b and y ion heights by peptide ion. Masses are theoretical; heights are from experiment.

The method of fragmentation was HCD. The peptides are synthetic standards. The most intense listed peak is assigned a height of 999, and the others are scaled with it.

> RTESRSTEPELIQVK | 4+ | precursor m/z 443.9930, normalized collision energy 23
147.113	20	y1+
244.166	30	y4++
246.181	30	y2+
300.708	60	y5++
374.240	90	y3+
391.855	10	b10+++
409.709	80	b7++
413.755	140	y7++
474.231	999	b4+
487.324	290	y4+
522.757	130	b9++
587.278	539	b10++
600.408	250	y5+
643.820	130	b11++
729.451	20	y6+

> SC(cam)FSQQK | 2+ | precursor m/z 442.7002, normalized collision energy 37
147.113	629	y1+
248.070	689	b2+
275.171	549	y2+
395.138	150	b3+
403.230	130	y3+
490.262	999	y4+
637.330	919	y5+
797.361	40	y6+

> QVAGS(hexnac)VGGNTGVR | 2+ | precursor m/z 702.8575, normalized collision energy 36
175.119	180	y1+
228.134	240	b2+
299.171	50	b3+
331.209	60	y3+
603.321	250	y6+
660.342	999	y7+
759.411	400	y8+
1106.544	80	y10+
1177.581	210	y11+